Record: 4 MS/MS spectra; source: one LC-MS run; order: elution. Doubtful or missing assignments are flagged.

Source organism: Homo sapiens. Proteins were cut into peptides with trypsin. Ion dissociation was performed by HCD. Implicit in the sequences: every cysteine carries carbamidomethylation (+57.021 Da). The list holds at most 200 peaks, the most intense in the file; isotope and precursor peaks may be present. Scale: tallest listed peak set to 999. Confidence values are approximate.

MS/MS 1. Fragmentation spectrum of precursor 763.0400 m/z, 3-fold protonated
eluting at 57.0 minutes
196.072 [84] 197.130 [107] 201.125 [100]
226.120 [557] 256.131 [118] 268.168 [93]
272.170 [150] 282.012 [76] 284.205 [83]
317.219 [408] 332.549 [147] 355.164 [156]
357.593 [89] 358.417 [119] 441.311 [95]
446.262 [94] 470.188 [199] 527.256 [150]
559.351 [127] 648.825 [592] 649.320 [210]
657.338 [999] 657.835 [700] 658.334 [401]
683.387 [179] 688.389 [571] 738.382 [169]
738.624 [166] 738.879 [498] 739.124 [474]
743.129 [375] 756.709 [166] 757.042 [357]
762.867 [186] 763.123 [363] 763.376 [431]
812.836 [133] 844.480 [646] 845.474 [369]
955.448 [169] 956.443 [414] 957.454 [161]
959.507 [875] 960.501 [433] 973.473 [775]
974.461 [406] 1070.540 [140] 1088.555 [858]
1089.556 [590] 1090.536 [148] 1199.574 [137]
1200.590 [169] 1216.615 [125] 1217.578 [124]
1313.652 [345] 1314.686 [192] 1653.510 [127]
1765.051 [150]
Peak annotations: y3 (317.219); y4 (446.262); y5 (559.351); y6 (688.389); y8 (844.480); y9 (959.507); y10 (1088.555); y11 (1216.615); y12 (1313.652); y12++ (657.338); b9 (973.473); y10-H2O (1070.540); y11-NH3 (1199.574); y12-NH3++ (648.825); b9-H2O (955.448); b9-NH3 (956.443); b10-NH3++ (527.256); p-H2O+++ (756.709); p-NH3+++ (757.042); PQ internal (226.120); PQE internal (355.164); PQED internal (470.188); y12++ isotope (657.835); y12++ 2nd isotope (658.334); b9-NH3 isotope (957.454); y10 isotope (1089.556)
Possible sequences: {"IKNENTEGSPQEDGVELEGLK with an M+1 precursor": 0.30, "IKN(+0.98)ENTEGSPQEDGVELEGLK": 0.30, "IKNEN(+0.98)TEGSPQEDGVELEGLK": 0.30}
Source protein: DNA topoisomerase 2-alpha (TOP2A, P11388)

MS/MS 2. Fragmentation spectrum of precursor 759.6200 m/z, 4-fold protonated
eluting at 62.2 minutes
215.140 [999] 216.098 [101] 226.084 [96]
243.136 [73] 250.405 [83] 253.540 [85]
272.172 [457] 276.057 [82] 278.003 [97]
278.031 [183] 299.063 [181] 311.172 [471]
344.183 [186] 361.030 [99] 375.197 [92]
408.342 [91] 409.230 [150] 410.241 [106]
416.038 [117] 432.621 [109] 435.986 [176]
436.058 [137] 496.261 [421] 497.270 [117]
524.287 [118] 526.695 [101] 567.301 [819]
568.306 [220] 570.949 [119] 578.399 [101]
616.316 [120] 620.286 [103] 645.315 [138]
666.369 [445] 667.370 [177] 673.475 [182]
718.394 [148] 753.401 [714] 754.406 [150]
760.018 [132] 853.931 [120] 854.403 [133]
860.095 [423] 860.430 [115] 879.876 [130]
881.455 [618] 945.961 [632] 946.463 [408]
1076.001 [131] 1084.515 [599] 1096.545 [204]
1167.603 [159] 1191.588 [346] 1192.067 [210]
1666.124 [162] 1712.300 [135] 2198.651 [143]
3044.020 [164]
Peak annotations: y2 (272.172); y3 (409.230); y4 (496.261); y5 (567.301); y6 (666.369); y7 (753.401); y8 (881.455); y10 (1096.545); y11 (1167.603); y18++ (945.961); y20++ (1084.515); b2 (215.140); b3 (344.183); y20-NH3++ (1076.001); SQ internal (216.098); LE internal (243.136); PVN internal (311.172); PVNV internal (410.241); y4 isotope (497.270); y5 isotope (568.306); y6 isotope (667.370); y7 isotope (754.406); y18++ isotope (946.463)
Possible sequences: {"TLEN(+0.98)PVNVYNPSHSDSLASQQSVASHPR": 0.50, "TLENPVN(+0.98)VYNPSHSDSLASQQSVASHPR": 0.30, "TLENPVNVYNPSHSDSLASQQSVASHPR with an M+1 precursor": 0.10}
Source protein: Protein transport protein Sec16A (SEC16A, O15027)

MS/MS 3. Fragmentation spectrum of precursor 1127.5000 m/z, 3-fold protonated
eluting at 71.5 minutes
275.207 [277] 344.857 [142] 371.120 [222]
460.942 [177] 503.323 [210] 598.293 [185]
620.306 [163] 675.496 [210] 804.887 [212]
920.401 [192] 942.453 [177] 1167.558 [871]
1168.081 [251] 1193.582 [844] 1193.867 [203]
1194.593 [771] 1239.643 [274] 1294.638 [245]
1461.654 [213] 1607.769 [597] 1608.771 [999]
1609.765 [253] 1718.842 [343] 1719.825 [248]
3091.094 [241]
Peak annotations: y2 (275.207); y4 (503.323); y9 (1193.582); y10 (1294.638); y13 (1607.769); y20++ (1167.558); b4-H2O (371.120); y9 isotope (1194.593); y13 isotope (1608.771); y13 2nd isotope (1609.765)
Possible sequences: {"DGDTQTDAGGEPDSLGQQ(+0.98)PTDTPYEWDLDKK": 0.25, "DGDTQTDAGGEPDSLGQ(+0.98)QPTDTPYEWDLDKK": 0.20, "DGDTQTDAGGEPDSLGQQPTDTPYEWDLDKK with an M+1 precursor": 0.10}

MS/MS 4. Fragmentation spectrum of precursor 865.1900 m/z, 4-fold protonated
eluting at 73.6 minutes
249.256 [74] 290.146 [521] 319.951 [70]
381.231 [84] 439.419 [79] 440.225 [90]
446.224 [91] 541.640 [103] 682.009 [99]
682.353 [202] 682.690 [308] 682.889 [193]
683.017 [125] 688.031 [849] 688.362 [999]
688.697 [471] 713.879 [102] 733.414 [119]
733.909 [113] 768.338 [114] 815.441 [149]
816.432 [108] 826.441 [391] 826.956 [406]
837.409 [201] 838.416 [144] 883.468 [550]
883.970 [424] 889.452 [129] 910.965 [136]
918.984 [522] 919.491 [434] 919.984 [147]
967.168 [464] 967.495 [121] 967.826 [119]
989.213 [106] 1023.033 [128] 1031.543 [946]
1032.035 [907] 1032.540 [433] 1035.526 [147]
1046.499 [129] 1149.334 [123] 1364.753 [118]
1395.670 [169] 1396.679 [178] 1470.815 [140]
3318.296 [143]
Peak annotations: y2 (290.146); y12 (1364.753); y12++ (682.889); y13++ (733.414); y15++ (826.441); y16++ (883.468); y17++ (918.984); y19++ (1031.543); y19+++ (688.031); b15 (1395.670); y19-NH3++ (1023.033); y19+++ isotope (688.362); y19+++ 2nd isotope (688.697); y13++ isotope (733.909); y16++ isotope (883.970); y17++ isotope (919.491); b15 isotope (1396.679)
Possible sequences: {"TASTPTPPQTGGGLEPQANGETPQVAVIVRPDDR with an M+1 precursor": 0.40, "TASTPTPPQ(+0.98)TGGGLEPQANGETPQVAVIVRPDDR": 0.20}